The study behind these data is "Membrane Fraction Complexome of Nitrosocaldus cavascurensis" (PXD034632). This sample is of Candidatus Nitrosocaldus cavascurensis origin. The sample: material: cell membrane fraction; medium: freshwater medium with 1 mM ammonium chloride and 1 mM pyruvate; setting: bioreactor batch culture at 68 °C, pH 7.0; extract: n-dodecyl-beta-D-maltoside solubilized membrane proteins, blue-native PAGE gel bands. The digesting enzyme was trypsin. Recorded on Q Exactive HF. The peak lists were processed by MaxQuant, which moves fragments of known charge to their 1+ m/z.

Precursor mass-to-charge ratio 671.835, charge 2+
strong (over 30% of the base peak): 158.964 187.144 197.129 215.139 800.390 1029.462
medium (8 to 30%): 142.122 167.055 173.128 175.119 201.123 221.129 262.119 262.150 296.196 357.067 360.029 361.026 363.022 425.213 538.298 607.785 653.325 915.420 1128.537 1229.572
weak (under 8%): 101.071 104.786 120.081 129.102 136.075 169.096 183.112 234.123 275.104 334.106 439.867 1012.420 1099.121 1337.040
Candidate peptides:
1. ITVNDFDLYSR: 0.99
Formula: C60H91N15O20
Monoisotopic mass: 1341.6565 Da
Protein: Putative Surface associated S-layer protein (NCAV_0187, A0A2K5AP30)
Location: 285-295
Organism: Candidatus Nitrosocaldus
Termini: one end was not made by the enzyme
Fragment assignments: imm. F at 120.081, imm. Y at 136.075, int. TV-CO at 173.128, y1 at 175.119, int. TV-H2O at 183.112, a2 at 187.144, b2-H2O at 197.129, int. TV at 201.123, b2 at 215.139, y2 at 262.150, b3-H2O at 296.196, y3 at 425.213, y4 at 538.298, y5 at 653.325, y6 at 800.390, y7 at 915.420, y8 at 1029.462, y9 at 1128.537, y10 at 1229.572